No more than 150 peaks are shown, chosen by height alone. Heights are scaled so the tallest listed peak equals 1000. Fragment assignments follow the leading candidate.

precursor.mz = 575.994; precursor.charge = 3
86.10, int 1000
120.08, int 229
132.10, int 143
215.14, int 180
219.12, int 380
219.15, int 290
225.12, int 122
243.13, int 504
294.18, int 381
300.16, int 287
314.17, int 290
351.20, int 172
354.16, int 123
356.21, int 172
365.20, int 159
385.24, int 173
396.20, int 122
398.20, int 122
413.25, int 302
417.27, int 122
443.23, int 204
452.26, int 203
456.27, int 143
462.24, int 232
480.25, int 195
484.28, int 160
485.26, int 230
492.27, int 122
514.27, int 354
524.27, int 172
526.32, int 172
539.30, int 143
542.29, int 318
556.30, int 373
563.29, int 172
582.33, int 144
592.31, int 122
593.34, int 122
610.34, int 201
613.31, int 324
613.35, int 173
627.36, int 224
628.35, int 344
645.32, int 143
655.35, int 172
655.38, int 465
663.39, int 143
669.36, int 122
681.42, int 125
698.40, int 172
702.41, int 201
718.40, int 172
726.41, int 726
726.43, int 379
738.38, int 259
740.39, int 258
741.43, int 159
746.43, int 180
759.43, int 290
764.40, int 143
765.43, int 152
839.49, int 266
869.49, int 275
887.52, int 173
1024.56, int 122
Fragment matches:
- y_1, 132.10
- y_5, 492.27
- y_7, 702.41
- y_8, 759.43
- b_2, 243.13
- b_3, 356.21
- b_4, 485.26
- b_5, 556.30
- b_6, 655.38
- b_7, 726.41
- b_8, 839.49
- b_10, 1024.56
- y_8-H2O, 741.43
- y_9-H2O, 869.49
- b_2-H2O, 225.12
- a_2, 215.14
- int(IEA), 314.17
- int(PLTTA), 484.28
- immonium L/I, 86.10
Call: IEIEAVAIQGPLTTASL, probability 99%
Modified residues: none
Bond coverage: 11 of 16
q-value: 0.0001
Protein: 2-iminobutanoate/2-iminopropanoate deaminase (RIDA, P52758)
Precursor neutral mass: 1724.960 Da
Stretches of unproven order: I1-E2, P11-L12, T13-S16

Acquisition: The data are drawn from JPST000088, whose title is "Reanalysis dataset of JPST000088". The biological source of the sample is Homo sapiens. Raw data were re-searched with three search engines and a combined score under target-decoy FDR control. Runs are repeated analyses of the same fibroblast line, with no experimental groups. Proteins were subjected to digestion with trypsin. Source instrument: TripleTOF 5600.